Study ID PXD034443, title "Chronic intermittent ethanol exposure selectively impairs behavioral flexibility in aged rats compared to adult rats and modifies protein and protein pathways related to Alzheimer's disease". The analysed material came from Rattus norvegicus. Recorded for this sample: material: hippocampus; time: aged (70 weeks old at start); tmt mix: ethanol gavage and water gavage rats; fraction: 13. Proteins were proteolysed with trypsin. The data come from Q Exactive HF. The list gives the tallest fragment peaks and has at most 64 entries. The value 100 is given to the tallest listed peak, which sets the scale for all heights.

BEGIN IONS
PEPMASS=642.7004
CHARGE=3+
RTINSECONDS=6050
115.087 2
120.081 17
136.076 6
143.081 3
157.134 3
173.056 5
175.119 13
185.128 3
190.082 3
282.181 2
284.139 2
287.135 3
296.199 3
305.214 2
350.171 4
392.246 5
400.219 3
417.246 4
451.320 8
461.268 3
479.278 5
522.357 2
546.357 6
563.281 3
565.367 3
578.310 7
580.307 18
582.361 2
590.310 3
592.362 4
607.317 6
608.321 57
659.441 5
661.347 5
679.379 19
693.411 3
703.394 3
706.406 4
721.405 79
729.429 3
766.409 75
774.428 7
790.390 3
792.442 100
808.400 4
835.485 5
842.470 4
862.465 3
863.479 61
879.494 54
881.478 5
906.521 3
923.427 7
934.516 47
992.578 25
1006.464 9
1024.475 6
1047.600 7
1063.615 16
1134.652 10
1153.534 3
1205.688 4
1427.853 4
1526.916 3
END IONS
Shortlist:
* [TMTpro]-SSELAAALLSVYLER (prob. 99%)
Modified residues: a TMTpro tag on the N-terminus
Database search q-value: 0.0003
Source protein: Extended synaptotagmin-1 (Esyt1, Q9Z1X1)
Species: Rattus norvegicus
Observed mass: 1925.079 Da
Residues the ladder does not order: L13-E14
Peak annotations:
b5: 792.442
b4: 721.405
y6: 766.409
b6: 863.479
b3: 608.321
y7: 879.494
b7: 934.516
y8: 992.578
y5: 679.379
y4: 580.307
y9: 1063.615
y1: 175.119
y10: 1134.652
b5-H2O: 774.428
b8: 1047.600
imm Y: 136.076
b2: 479.278
a6: 835.485
b1: 392.246
internal SVY: 350.171
y3: 417.246
y11: 1205.688
y4-NH3: 563.281
internal LA-CO: 157.134
a7: 906.521
b2-H2O: 461.268
y3-NH3: 400.219
y2-NH3: 287.135
b3-H2O: 590.310
y7-NH3: 862.465
a4: 693.411
internal LA: 185.128
b4-H2O: 703.394
internal AA: 143.081
tag ion: 305.214
internal AA-CO: 115.087